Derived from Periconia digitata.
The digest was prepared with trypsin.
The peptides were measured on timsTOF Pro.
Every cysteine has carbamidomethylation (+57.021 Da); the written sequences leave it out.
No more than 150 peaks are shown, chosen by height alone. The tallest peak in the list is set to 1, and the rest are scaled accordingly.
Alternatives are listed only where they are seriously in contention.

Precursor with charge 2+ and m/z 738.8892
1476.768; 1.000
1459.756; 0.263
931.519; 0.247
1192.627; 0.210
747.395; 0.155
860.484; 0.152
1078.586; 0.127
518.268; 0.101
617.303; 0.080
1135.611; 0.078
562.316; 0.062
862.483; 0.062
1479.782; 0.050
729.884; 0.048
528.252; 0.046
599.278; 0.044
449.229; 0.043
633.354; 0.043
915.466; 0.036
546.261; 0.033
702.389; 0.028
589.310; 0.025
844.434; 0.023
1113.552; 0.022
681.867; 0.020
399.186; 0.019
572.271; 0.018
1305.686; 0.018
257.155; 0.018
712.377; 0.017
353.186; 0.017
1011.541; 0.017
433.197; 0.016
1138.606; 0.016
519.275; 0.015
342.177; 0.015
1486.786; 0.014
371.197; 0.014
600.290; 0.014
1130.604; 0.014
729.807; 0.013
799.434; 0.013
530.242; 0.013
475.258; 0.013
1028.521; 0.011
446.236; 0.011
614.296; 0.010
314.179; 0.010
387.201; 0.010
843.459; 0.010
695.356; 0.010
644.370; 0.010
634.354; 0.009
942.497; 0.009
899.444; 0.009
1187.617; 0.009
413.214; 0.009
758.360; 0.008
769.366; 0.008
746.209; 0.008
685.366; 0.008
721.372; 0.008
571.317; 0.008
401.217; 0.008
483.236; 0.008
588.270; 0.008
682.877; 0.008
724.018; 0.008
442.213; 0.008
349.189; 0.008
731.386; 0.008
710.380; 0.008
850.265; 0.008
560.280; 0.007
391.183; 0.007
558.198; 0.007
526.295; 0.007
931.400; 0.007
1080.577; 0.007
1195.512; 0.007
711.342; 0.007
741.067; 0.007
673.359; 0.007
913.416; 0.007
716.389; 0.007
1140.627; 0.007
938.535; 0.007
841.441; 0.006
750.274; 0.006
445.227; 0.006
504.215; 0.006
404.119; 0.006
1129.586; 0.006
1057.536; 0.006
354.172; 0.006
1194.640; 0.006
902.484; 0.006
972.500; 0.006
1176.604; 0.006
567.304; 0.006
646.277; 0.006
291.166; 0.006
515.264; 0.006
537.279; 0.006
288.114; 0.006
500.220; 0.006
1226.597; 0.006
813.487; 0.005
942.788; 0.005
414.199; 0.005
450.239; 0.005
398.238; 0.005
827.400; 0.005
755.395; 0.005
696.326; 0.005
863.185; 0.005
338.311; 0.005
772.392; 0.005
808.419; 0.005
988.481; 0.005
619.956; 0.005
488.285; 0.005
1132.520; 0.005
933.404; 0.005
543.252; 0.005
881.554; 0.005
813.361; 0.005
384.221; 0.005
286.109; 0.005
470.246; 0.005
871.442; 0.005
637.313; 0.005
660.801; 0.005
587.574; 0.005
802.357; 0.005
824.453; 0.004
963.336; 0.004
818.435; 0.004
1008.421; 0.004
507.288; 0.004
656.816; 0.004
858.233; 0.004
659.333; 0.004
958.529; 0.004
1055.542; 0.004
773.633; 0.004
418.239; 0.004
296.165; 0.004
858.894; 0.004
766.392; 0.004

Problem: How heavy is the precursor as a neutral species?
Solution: By the relation M = (m/z − 1.00728) × 2, M is 1475.764 Da.

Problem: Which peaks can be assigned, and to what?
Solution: 291.166 = y3, 449.229 = y5, 562.316 = y6, 633.354 = y7, 747.395 = y8, 860.484 = y9, 931.519 = y10, 1078.586 = y11, 1135.611 = y12, 1192.627 = y13, 681.867 = y15(2+), 710.380 = y16(2+), 342.177 = b5, 546.261 = b7, 617.303 = b8, 844.434 = b10, 915.466 = b11, 1129.586 = b13, 843.459 = y9-NH3, 673.359 = y15-NH3(2+), 528.252 = b7-H2O, 712.377 = b9-H2O, 827.400 = b10-NH3, 1011.541 = b12-NH3, 1226.597 = b15-NH3, 314.179 = a5, 518.268 = a7, 589.310 = a8, 729.884 = p-H2O(2+), 1476.768 = p, 446.236 = int(FALN), 519.275 = a7+i, 634.354 = y7+i

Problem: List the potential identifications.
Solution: GGGLGGFALNALTGGSK, probability 0.99

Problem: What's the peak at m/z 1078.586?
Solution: The m/z 1078.586 peak is y11, meaning the last 11 residues (FALNALTGGSK), charge 1+.

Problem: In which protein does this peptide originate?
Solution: WW domain-containing protein (PDIGIT_LOCUS6762, A0A9W4UDH6), residues 103 to 119.